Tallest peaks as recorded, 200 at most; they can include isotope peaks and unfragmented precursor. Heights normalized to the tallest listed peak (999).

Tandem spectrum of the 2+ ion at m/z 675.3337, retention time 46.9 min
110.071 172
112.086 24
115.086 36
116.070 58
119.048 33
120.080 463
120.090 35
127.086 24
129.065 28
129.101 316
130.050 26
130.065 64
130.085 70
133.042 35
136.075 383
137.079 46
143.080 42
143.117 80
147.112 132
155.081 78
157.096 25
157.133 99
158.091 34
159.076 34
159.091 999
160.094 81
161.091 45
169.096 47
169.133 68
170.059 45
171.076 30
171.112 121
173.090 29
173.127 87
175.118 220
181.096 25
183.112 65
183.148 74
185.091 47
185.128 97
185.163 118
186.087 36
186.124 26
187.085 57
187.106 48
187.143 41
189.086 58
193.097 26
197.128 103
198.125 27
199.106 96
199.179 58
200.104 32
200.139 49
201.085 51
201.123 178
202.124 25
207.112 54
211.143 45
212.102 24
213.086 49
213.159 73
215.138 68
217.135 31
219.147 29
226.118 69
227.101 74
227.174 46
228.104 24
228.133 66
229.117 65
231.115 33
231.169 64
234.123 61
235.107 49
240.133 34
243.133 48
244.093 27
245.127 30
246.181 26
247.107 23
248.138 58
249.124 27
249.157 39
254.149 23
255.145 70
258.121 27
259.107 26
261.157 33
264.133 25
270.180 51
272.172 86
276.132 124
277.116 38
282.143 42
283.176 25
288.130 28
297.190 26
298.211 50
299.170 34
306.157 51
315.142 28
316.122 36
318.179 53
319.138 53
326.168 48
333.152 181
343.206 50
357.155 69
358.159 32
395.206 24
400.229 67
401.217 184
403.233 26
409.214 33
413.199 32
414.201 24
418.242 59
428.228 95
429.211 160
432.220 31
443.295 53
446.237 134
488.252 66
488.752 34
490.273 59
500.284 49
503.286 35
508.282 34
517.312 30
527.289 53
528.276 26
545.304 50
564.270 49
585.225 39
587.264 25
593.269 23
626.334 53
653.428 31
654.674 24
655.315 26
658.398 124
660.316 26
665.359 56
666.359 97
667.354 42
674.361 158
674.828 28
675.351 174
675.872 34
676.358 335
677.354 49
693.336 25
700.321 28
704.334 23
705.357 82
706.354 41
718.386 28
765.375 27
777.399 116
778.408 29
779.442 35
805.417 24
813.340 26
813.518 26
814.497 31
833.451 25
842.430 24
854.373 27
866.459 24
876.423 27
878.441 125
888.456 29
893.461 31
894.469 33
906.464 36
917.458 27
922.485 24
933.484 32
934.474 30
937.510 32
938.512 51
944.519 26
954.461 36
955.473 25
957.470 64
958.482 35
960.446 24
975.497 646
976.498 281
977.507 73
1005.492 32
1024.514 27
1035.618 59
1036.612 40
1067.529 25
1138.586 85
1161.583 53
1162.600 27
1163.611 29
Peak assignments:
175.12 → y1 +R
272.17 → y2 +P
343.21 → y3 +A
490.27 → y4 +F
777.40 → y6 +TW
878.44 → y7 +T
975.50 → y8 +P
488.25 → y8++
1161.58 → y9 +W
189.09 → b2 +ST
158.09 → y1-NH3
255.15 → y2-NH3
171.08 → b2-H2O
357.16 → b3-H2O
161.09 → a2
704.33 → PTTWFA internal
112.09 → imm(R-NH3)
120.08 → imm(F)
159.09 → imm(W)
160.09 → imm(W) 13C
358.16 → b3-H2O 13C
488.75 → y8++ 13C
778.41 → y6 13C
976.50 → y8 13C
977.51 → y8 13C2
Call: STWPTTWFAPR (0.99)
Precursor mass error: -2.6 ppm; Intensity explained: 28%; Bonds covered: 8 of 10; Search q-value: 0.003; Termini: one end was not made by the enzyme

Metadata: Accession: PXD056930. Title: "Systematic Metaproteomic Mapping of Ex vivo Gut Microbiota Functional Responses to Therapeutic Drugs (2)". Conditions of this sample: organism: human gut metagenome; material: feces (ex vivo cultured gut microbiota). The sample was digested using trypsin. Setup: Orbitrap Exploris 480, HCD.